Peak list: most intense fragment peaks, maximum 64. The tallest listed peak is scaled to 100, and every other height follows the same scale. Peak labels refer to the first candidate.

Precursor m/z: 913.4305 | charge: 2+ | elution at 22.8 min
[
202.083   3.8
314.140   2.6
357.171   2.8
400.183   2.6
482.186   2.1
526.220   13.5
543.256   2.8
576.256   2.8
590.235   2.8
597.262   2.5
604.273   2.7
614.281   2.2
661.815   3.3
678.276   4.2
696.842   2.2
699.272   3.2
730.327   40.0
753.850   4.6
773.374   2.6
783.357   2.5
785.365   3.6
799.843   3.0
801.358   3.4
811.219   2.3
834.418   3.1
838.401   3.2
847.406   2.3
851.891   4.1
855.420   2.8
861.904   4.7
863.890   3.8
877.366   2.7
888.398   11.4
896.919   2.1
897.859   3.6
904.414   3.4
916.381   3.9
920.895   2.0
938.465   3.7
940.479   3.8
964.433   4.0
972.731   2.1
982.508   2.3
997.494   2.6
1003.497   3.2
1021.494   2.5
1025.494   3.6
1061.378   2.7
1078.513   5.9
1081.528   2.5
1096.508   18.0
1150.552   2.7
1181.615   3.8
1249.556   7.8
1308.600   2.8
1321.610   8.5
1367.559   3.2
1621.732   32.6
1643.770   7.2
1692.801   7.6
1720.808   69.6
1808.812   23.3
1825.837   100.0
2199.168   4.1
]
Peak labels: y6 576.256, y8 +PG 730.327, y9 +A 801.358, y10 +S 888.398, b9 938.465, b10 +S 1025.494, b11 +A 1096.508, b14 +PGA 1321.610, b15++ +A 696.842, b16++ +N 753.850, b17 +D 1621.732, b18 +V 1720.808, y9-H2O 783.357, b11-H2O 1078.513, b18-H2O++ 851.891, a18 1692.801, precursor-H2O++ 904.414, precursor 1825.837, internal-PGAAND 526.220
Peptide matches:
1) LN[Deamidated]GSSEHVLSAPGAANDVS | more likely than not
Measured neutral mass: 1824.846 Da

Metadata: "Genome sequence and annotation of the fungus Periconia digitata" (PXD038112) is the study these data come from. Taxon: Periconia digitata. Conditions of this sample: strain: Y3 (CNCM I-4278); material: mycelium. Protease for the digest: trypsin. Acquired on timsTOF Pro.